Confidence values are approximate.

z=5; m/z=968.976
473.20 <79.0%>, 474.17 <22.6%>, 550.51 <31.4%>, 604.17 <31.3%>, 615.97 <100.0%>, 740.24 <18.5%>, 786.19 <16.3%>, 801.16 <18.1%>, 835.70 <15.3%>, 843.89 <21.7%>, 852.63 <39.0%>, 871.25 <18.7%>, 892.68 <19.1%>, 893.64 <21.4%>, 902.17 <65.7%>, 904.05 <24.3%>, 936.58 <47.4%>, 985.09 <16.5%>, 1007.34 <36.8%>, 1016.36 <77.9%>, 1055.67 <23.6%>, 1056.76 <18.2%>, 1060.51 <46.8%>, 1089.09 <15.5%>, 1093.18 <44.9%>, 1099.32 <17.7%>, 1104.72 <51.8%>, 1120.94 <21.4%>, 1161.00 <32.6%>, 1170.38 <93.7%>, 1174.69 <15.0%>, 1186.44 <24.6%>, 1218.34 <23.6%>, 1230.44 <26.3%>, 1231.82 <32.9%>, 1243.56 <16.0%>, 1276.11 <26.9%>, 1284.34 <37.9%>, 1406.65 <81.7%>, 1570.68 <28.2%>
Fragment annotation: 473.20 [y4+], 604.17 [y5+], 1243.56 [y19++], 740.24 [b4+], 871.25 [b5+], 1099.32 [b7+], 1230.44 [b8+], 474.17 [y4+ isotope]
Proposed peptide: (tmt)-FSEM(ox)MNNMGGDEDVDLPEVDGADDDS(ph)QDS(ph)DDEK(tmt)MPDLE
Match confidence: 50%
Runners-up: (tmt)-FSEMM(ox)NNMGGDEDVDLPEVDGADDDS(ph)QDS(ph)DDEK(tmt)MPDLE - 10%; something else - 40%
Positional isomers that this scan does not fully resolve.

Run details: Taxonomy: Homo sapiens. Conditions of this sample: strain: HEK293T; material: cells; extract: phosphopeptide enrichment (Fe-NTA); fraction: 3. The digest was prepared with trypsin. The peptide ions were fragmented by CID; the mass spectrometer was Orbitrap Fusion Lumos. Fragment masses are of low resolution, good to about 0.5 m/z.